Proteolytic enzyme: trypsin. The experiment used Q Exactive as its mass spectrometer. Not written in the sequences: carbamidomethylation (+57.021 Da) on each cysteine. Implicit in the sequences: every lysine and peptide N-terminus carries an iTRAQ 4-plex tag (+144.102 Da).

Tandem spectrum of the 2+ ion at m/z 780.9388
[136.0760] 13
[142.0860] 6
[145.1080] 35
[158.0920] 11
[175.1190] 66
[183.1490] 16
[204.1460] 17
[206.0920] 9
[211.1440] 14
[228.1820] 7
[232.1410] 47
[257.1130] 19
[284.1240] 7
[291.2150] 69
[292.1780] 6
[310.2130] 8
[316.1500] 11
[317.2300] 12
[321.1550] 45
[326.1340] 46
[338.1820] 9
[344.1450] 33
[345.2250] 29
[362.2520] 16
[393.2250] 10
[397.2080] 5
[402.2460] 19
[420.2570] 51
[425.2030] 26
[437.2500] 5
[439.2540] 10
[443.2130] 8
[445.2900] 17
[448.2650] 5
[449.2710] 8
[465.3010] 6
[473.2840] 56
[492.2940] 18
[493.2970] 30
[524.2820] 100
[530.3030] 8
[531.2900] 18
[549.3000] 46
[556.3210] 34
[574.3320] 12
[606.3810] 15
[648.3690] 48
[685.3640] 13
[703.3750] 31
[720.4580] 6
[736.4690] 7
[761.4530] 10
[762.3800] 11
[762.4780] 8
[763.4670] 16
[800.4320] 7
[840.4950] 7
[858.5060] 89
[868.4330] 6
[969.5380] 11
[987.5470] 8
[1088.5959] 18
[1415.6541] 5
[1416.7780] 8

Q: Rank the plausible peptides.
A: SLQTEPIVEEK (almost certain)

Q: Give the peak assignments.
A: 145.1080 whole tag | 183.1490 internal PI-CO | 204.1460 a1 | 211.1440 internal PI | 232.1410 b1 | 291.2150 y1 | 310.2130 internal PIV | 317.2300 a2 | 345.2250 b2 | 402.2460 y2-H2O | 420.2570 y2 | 439.2540 internal EPIV | 445.2900 a3 | 473.2840 b3 | 531.2900 y3-H2O | 549.3000 y3 | 556.3210 b4-H2O | 574.3320 b4 | 648.3690 y4 | 685.3640 b5-H2O | 703.3750 b5 | 761.4530 y5 | 800.4320 b6 | 840.4950 y6-H2O | 858.5060 y6 | 969.5380 y7-H2O | 987.5470 y7 | 1088.5959 y8

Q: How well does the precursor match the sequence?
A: The computed m/z is 780.9398; the error is therefore -1.3 ppm.